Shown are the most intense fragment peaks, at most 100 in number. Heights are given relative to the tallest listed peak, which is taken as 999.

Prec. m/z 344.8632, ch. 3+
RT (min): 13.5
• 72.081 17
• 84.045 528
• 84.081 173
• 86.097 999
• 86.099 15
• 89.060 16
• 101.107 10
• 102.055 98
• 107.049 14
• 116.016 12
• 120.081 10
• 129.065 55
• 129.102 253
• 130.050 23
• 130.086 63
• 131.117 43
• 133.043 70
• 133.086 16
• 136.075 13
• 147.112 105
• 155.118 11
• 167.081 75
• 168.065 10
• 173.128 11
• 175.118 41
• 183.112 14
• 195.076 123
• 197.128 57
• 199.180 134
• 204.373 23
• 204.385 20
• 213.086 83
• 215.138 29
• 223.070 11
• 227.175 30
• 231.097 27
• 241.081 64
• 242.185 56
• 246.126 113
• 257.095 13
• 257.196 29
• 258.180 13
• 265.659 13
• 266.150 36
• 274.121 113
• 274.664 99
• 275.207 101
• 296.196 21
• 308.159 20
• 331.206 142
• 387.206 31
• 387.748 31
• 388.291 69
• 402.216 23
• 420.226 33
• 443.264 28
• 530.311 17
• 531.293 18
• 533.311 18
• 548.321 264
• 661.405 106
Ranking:
- EELLC[Carbamidomethyl]LKK	0.50
- EELIC[Carbamidomethyl]LKK	0.50
Mass alone cannot separate the I and L versions.
Precursor neutral mass: 1031.568 Da
Peak annotations under the best match:
immonium E-18 84.045
immonium K-17 84.081
immonium L/I 86.097
immonium K 101.107
a(1) 102.055
y(1)-18 129.102
y(1)-17 130.086
immonium C(cam) 133.043
y(1) 147.112
int(LL-28) 199.180
int(LL) 227.175
a(2) 231.097
b(2)-18 241.081
int(LK) 242.185
int(LC[Carbamidomethyl]-28) 246.126
y(2)-18 257.196
y(2)-17 258.180
y(4)-17^2+ 266.150
int(LC[Carbamidomethyl]) 274.121
y(4)^2+ 274.664
y(2) 275.207
y(5)^2+ 331.206
int(LLC[Carbamidomethyl]) 387.206
y(6)^2+ 387.748
y(3) 388.291
int(C[Carbamidomethyl]LK) 402.216
y(7)-18^2+ 443.264
y(4)-18 530.311
y(4)-17 531.293
y(4) 548.321
y(5) 661.405

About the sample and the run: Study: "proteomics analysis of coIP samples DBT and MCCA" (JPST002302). Biological source: Mus musculus. Conditions of this sample: treatment: anti-MCCA antibody pull-down. The proteins were cleaved with trypsin. Spectra from Q Exactive, fragmentation method HCD.